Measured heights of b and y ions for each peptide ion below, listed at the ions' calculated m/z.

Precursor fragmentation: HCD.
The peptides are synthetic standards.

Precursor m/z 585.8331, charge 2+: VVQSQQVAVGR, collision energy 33
175.119 -> I=13.0 y1
199.144 -> I=22.0 b2
232.140 -> I=24.0 y2
327.203 -> I=15.0 b3
331.209 -> I=12.0 y3
402.246 -> I=49.0 y4
414.235 -> I=7.0 b4
486.765 -> I=6.0 y9(2+)
501.314 -> I=26.0 y5
629.373 -> I=42.0 y6
757.432 -> I=40.0 y7
840.457 -> I=8.0 b8
844.464 -> I=100.0 y8
972.522 -> I=76.0 y9

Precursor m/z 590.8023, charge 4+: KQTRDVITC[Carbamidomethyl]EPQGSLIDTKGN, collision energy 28
133.061 -> I=16.0 y1
318.177 -> I=9.0 y3
324.172 -> I=10.0 y6(2+)
380.714 -> I=3.0 y7(2+)
411.208 -> I=2.0 b10(3+)
419.225 -> I=20.0 y4
421.248 -> I=4.0 b7(2+)
443.559 -> I=2.0 b11(3+)
471.772 -> I=9.0 b8(2+)
486.245 -> I=8.0 b12(3+)
505.252 -> I=11.0 b13(3+)
534.252 -> I=59.0 y5
551.787 -> I=12.0 b9(2+)
565.296 -> I=7.0 y11(2+)
616.309 -> I=100.0 b10(2+)
647.336 -> I=51.0 y6
664.835 -> I=12.0 b11(2+)
681.677 -> I=7.0 b18(3+)
728.864 -> I=13.0 b12(2+)
743.383 -> I=6.0 b20(3+)
757.375 -> I=13.0 b13(2+)
760.420 -> I=11.0 y7
800.891 -> I=22.0 b14(2+)
841.489 -> I=5.0 b7
847.452 -> I=5.0 y8
857.433 -> I=12.0 b15(2+)
904.473 -> I=12.0 y9
1231.610 -> I=4.0 b10

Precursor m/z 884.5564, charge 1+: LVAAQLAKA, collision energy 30
213.160 -> I=32.0 b2
218.150 -> I=28.0 y2
284.197 -> I=79.0 b3
355.234 -> I=81.0 b4
402.271 -> I=50.0 y4
483.293 -> I=100.0 b5
530.330 -> I=49.0 y5
596.377 -> I=90.0 b6
601.367 -> I=32.0 y6
667.414 -> I=47.0 b7
672.404 -> I=45.0 y7

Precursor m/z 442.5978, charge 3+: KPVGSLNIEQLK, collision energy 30
147.113 -> I=23.0 y1
226.155 -> I=6.0 b2
260.197 -> I=23.0 y2
315.695 -> I=7.0 y5(2+)
325.223 -> I=12.0 b3
348.706 -> I=2.0 b7(2+)
382.245 -> I=8.0 b4
388.255 -> I=22.0 y3
469.277 -> I=100.0 b5
517.298 -> I=79.0 y4
582.361 -> I=53.0 b6
630.382 -> I=47.0 y5
696.404 -> I=54.0 b7
744.425 -> I=27.0 y6
809.488 -> I=4.0 b8

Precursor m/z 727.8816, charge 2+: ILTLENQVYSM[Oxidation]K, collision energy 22
147.113 -> I=10.0 y1
227.175 -> I=80.0 b2
294.148 -> I=11.0 y2
328.223 -> I=48.0 b3
381.180 -> I=72.0 y3
441.307 -> I=9.0 b4
507.732 -> I=3.0 y8(2+)
544.244 -> I=60.0 y4
564.274 -> I=8.0 y9(2+)
570.350 -> I=17.0 b5
614.798 -> I=100.0 y10(2+)
643.312 -> I=22.0 y5
671.340 -> I=22.0 y11(2+)
684.393 -> I=5.0 b6
771.371 -> I=12.0 y6
812.451 -> I=7.0 b7
885.413 -> I=41.0 y7
911.520 -> I=15.0 b8
1014.456 -> I=47.0 y8
1074.583 -> I=11.0 b9
1127.540 -> I=28.0 y9
1161.615 -> I=1.0 b10
1228.588 -> I=64.0 y10
1308.650 -> I=2.0 b11
1341.672 -> I=3.0 y11

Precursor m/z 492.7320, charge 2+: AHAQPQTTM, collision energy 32
150.058 -> I=53.0 y1
209.103 -> I=62.0 b2
251.106 -> I=41.0 y2
253.130 -> I=3.0 b5(2+)
280.140 -> I=34.0 b3
317.159 -> I=4.0 b6(2+)
352.154 -> I=3.0 y3
367.683 -> I=6.0 b7(2+)
408.199 -> I=100.0 b4
505.252 -> I=7.0 b5
577.265 -> I=8.0 y5
633.310 -> I=27.0 b6
734.358 -> I=10.0 b7
835.406 -> I=4.0 b8

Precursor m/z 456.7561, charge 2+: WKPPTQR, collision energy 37
175.119 -> I=7.0 y1
251.143 -> I=5.0 y4(2+)
299.669 -> I=20.0 y5(2+)
303.178 -> I=1.0 y2
315.182 -> I=2.0 b2
404.225 -> I=3.0 y3
501.278 -> I=27.0 y4
598.331 -> I=100.0 y5
726.426 -> I=2.0 y6

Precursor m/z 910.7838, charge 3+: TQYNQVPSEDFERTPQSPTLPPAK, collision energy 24
230.114 -> I=14.0 b2
393.177 -> I=3.0 b3
412.255 -> I=13.0 y4
507.220 -> I=3.0 b4
635.278 -> I=5.0 b5
723.440 -> I=1.0 y7
734.347 -> I=8.0 b6
784.925 -> I=2.0 y14(2+)
842.439 -> I=2.0 y15(2+)
950.476 -> I=3.0 y17(2+)
999.002 -> I=100.0 y18(2+)
1035.583 -> I=1.0 y10
1048.537 -> I=20.0 y19(2+)
1112.566 -> I=7.0 y20(2+)
1169.587 -> I=14.0 y21(2+)
1251.119 -> I=28.0 y22(2+)

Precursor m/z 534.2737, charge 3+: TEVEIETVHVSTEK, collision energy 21
231.098 -> I=33.0 b2
330.166 -> I=5.0 b3
450.743 -> I=1.0 y8(2+)
459.209 -> I=2.0 b4
515.264 -> I=5.0 y9(2+)
571.806 -> I=11.0 y10(2+)
636.328 -> I=26.0 y11(2+)
685.862 -> I=100.0 y12(2+)
700.362 -> I=2.0 y6
750.383 -> I=5.0 y13(2+)